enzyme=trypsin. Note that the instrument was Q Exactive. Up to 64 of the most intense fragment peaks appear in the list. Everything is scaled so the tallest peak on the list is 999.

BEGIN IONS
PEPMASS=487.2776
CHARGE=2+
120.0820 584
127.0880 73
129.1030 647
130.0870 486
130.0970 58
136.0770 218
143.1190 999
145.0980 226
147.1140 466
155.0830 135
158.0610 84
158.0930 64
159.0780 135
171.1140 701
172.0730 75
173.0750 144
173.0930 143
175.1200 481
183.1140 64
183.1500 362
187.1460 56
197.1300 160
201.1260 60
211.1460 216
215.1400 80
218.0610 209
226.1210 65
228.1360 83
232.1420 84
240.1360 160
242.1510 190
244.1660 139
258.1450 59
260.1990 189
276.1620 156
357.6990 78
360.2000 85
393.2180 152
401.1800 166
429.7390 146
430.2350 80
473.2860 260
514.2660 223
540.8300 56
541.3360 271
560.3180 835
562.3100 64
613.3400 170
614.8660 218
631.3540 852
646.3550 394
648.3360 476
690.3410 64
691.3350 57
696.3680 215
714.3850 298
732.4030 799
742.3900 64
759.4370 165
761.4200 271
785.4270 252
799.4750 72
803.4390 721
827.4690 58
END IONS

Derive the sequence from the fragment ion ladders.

Precursor m/z 487.2776 at 2+ works out to 972.541 Da neutral mass.

y ladder (C-terminus first), start = water + proton (19.018):
y1 175.1200: +156.1022 = R
y2 232.1420: +57.0220 = G
y3 360.2000: +128.0580 = Q
y4 473.2860: +113.0860 = L/I
y5 560.3180: +87.0320 = S
y6 631.3540: +71.0360 = A
y7 732.4030: +101.0490 = T
y8 803.4390: +71.0360 = A
Gap from the last y ion to MH+: 170.11 = a gap (could be A + V, or G + L/I, in either order)

We read the b series from the N-terminus, starting from a proton (1.007):
b2 171.1140: +170.1067 = a gap (could be A + V, or G + L/I, in either order)
b3 242.1510: +71.0370 = A

What the steps support is {170.1067}ATASLQGR; they leave the rest open. L stands for leucine or isoleucine, which have the same mass.

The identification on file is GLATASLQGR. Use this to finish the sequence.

Gap 170.1067 -> GL (170.106)
Total: 972.535 Da calculated, 972.541 Da from the precursor.

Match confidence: confident
Peaks accounted for:
- 143.1190: a2
- 145.0980: internal AT-CO
- 155.0830: internal AT-H2O
- 158.0930: y1-NH3
- 159.0780: internal AS
- 171.1140: b2
- 173.0930: internal AT
- 175.1200: y1
- 183.1140: internal SL-H2O
- 201.1260: internal SL
- 232.1420: y2
- 242.1510: b3
- 357.6990: y7-H2O²⁺
- 360.2000: y3
- 393.2180: y8-H2O²⁺
- 473.2860: y4
- 560.3180: y5
- 613.3400: y6-H2O
- 631.3540: y6
- 714.3850: y7-H2O
- 732.4030: y7
- 785.4270: y8-H2O
- 803.4390: y8